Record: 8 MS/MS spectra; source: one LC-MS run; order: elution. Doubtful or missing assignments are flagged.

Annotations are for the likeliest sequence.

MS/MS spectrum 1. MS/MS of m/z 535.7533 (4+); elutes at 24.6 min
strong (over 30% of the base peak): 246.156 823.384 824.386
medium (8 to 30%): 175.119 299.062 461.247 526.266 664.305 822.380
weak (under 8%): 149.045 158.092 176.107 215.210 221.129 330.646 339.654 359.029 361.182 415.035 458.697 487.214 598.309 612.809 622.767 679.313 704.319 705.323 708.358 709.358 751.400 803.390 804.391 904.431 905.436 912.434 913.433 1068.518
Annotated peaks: 175.119: y1 +R; 461.247: y4 +GQT; 598.309: y5 +H; 1068.518: y10; 612.809: y12^2+ +GV; 664.305: b5; 458.697: b7^2+ +HN[Deamidated]; 487.214: b8^2+ +G; 622.767: b11^2+ +VDG; 679.313: b12^2+ +L; 158.092: y1-NH3
Candidate sequences:
#1 RSYEQHN[Deamidated]GVDGLANHGQTR (0.85)
#2 something else (0.15)
Error: -0.0 ppm; Explained intensity: 14%

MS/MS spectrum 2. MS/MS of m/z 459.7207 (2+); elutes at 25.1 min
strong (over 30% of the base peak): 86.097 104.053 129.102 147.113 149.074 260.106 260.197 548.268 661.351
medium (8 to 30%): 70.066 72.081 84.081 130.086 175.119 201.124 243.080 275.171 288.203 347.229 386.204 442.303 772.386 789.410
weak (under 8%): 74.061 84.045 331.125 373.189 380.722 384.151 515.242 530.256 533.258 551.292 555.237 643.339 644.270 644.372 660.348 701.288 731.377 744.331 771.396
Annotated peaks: none
Candidate sequences: unidentified

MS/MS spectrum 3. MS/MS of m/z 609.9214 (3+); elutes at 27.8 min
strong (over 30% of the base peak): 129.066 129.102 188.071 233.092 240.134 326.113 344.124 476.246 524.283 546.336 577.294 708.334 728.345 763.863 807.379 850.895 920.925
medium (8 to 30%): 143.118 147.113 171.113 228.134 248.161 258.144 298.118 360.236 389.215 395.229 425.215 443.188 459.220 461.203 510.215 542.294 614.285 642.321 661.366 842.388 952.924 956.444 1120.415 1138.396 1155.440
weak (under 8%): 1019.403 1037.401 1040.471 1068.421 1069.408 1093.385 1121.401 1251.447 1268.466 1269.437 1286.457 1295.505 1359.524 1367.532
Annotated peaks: none
Candidate sequences: unidentified

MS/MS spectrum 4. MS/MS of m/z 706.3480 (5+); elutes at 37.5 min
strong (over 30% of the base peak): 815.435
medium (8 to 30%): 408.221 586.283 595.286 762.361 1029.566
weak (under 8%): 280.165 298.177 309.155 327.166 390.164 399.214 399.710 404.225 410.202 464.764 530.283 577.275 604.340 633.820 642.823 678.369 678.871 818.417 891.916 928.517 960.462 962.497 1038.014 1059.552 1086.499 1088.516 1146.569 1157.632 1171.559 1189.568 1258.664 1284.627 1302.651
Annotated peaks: 962.497: y9; 1059.552: y10 +P; 530.283: y10^2+; 1146.569: y11 +S; 678.871: y13^2+ +PI; 891.916: b16^2+; 1086.499: b19^2+ +PYE; 1258.664: b12-H3PO4
Candidate sequences:
#1 GSRPGKS[Phospho]PERSHIPSEPYEPISPPQGPAVHEK (0.25)
#2 GSRPGKSPERSHIPS[Phospho]EPYEPISPPQGPAVHEK (0.10)
#3 GSRPGKSPERS[Phospho]HIPSEPYEPISPPQGPAVHEK (0.10)
#4 GS[Phospho]RPGKSPERSHIPSEPYEPISPPQGPAVHEK (0.05)
#5 something else (0.50)

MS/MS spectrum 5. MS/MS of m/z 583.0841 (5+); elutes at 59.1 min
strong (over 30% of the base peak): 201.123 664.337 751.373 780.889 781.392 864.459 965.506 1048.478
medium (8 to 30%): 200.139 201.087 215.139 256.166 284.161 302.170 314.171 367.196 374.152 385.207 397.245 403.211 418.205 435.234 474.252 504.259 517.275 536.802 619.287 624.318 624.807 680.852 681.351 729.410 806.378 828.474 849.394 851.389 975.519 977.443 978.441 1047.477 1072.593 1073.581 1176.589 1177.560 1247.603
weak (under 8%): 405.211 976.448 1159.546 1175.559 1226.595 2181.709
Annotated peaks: 664.337: y6; 864.459: y8 +SL; 681.351: y14^2+; 1073.581: y22^2+; 201.087: b2 +EA; 1048.478: b11; 1176.589: y12-NH3
Candidate sequences:
#1 EAGCSSETGLLPGSIFAPSGANSLLDMASK selected as M+1 (0.55)
#2 something else (0.45)

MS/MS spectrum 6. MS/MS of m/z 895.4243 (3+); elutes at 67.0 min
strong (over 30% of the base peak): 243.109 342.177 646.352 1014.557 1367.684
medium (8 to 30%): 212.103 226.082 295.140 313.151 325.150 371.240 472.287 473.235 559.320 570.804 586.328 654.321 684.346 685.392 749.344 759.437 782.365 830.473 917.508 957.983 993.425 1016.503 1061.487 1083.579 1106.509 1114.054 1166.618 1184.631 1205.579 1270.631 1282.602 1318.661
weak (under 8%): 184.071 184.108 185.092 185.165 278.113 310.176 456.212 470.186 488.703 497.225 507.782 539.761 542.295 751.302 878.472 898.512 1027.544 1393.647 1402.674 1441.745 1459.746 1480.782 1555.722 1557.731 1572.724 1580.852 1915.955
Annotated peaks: 371.240: y3 +PVR; 472.287: y4 +T; 559.320: y5 +S; 646.352: y6 +S; 759.437: y7 +L; 830.473: y8 +A; 917.508: y9 +S; 1014.557: y10 +P; 507.782: y10^2+; 1282.602: y12 +TS[Phospho]; 1557.731: y14 +FQ; 243.109: b2 +NQ; 342.177: b3 +V; 654.321: b6 +PSQ; 542.295: y5-NH3; 1083.579: y11-H3PO4; 1184.631: y12-H3PO4; 1393.647: y13-NH3; 1459.746: y14-H3PO4; 226.082: b2-NH3; 325.150: b3-NH3; 1572.724: b15-H3PO4; 185.092: int PS; 295.140: int PSQ-H2O; 313.151: int PSQ
Candidate sequences:
#1 NQVPSQPSTSTFQTS[Phospho]PSALSSTPVR (0.98)
Error: +0.8 ppm; Explained intensity: 57%

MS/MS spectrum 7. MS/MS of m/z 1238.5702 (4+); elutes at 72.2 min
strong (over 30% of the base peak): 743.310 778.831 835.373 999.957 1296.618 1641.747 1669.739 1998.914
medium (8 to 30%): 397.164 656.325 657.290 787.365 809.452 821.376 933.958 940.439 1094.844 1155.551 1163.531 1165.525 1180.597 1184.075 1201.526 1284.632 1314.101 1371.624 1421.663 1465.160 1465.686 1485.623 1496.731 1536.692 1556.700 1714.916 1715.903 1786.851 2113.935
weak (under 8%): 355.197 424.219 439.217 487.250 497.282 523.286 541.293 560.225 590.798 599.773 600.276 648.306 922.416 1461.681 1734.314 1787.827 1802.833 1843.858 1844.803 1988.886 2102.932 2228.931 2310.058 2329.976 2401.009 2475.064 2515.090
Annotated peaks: 439.217: y3 +YEK; 809.452: y6 +TRI; 1180.597: y9 +QQD; 590.798: y9^2+; 648.306: y10^2+ +D; 1786.851: y14; 1998.914: y16 +PD; 999.957: y16^2+; 2113.935: y17 +D; 2228.931: y18 +D; 2329.976: y19 +T; 1165.525: y19^2+; 2401.009: y20 +A; 1314.101: y22^2+ +IL; 1371.624: y23^2+ +D; 1536.692: y27^2+; 1641.747: y29^2+ +PL; 1094.844: y29^3+; 397.164: b3 +MHQ; 560.225: b4 +Y; 787.365: b6 +RA; 599.773: b10^2+; 657.290: b11^2+ +D; 1485.623: b13 +GD; 743.310: b13^2+; 778.831: b14^2+ +A; 1669.739: b15 +L; 835.373: b15^2+; 940.439: b17^2+ +PL; 355.197: int PLGS; 541.293: int PLGSSV; 600.276: b10^2+ isotope
Candidate sequences:
#1 MHQYRAPGEQDGDALPLGSSVDILATDDPDFTQDDQQDTRIYEK (0.90)
Error: -0.2 ppm; Explained intensity: 65%

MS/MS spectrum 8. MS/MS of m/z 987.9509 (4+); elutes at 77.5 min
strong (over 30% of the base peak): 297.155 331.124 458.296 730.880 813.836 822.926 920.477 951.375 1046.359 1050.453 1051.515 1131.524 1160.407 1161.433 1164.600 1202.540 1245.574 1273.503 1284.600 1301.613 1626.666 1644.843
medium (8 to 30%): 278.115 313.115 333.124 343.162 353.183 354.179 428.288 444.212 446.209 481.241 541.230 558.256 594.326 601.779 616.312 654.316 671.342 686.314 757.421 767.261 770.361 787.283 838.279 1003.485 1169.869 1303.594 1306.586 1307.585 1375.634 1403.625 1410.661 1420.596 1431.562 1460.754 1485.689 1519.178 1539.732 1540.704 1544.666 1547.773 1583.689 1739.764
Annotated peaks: 787.283: y7; 1046.359: y10 +GSD; 1160.407: y11 +N; 1273.503: y12 +L; 1626.666: y15 +PQQ; 813.836: y15^2+; 1739.764: y16 +I; 1306.586: y23^2+; 331.124: b3 +NTD; 444.212: b4 +L; 558.256: b5 +N; 671.342: b6 +L; 313.115: b3-H2O; 541.230: b5-NH3; 654.316: b6-NH3; 343.162: int DLN; 354.179: int PQQ
Candidate sequences:
#1 NTDLNLLEWTHYSMKPHEIPQQLNGSDCGM[Oxidation]FT[Dehydrated]CK (0.25)
#2 NTDLNLLEWTHYSMKPHEIPQQLNGS[Dehydrated]DCGM[Oxidation]FTCK (0.05)
#3 NTDLNLLEWTHYSMKPHEIPQQLNGSD[Dehydrated]CGM[Oxidation]FTCK (0.05)
#4 something else (0.65)

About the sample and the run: The origin of the sample is Mus musculus. Nuclear extracts from 50 million cells, sonication and Benzonase digestion, overnight GFP-trap magnetic agarose immunoprecipitation, five washes. Conditions of this sample: material: nuclear extract; extract: GFP-trap immunoprecipitate. The protein sample was treated with trypsin for digestion. Which instrument and fragmentation? Q Exactive HF-X and HCD.